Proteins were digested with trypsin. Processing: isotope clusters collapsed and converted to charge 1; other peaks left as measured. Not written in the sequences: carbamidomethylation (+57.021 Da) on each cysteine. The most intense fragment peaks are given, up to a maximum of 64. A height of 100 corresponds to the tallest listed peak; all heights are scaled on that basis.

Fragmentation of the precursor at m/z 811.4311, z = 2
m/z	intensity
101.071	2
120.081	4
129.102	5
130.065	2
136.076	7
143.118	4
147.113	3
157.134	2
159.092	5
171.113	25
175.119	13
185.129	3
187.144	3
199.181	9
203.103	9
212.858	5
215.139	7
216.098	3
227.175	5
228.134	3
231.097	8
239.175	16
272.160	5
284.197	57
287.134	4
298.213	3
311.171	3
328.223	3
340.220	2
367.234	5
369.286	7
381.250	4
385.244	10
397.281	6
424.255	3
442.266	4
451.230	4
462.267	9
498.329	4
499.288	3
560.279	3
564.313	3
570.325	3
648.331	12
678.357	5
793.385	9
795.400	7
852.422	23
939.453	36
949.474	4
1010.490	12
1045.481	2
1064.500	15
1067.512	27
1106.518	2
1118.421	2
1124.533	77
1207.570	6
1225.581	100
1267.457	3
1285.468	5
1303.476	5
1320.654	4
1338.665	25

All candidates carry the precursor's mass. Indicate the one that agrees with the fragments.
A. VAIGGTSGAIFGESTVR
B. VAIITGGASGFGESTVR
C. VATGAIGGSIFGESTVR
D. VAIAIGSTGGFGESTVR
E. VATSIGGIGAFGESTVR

Choice B (VAIITGGASGFGESTVR).

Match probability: 0.99
Interpreted peaks: 1225.581: y(13), 1124.533: y(12), 284.197: b(3), 939.453: y(9), 1067.512: y(11), 1338.665: y(14), 171.113: b(2), 852.422: y(8), 175.119: y(1), 1010.490: y(10), 648.331: y(6), 385.244: IITG internal, 199.181: II-CO internal, 462.267: y(4), 369.286: a(4), 215.139: IT internal, 795.400: y(7), 1207.570: y(13)-H2O, 397.281: b(4), 272.160: ITG internal, 227.175: II internal, 143.118: a(2), 498.329: b(5), 287.134: TGGA internal, 120.081: Imm-F, 1320.654: y(14)-H2O, 187.144: IT-CO internal, 298.213: AII internal, 185.129: AI internal, 328.223: IIT internal, 216.098: TGG internal, 1106.518: y(12)-H2O, 157.134: AI-CO internal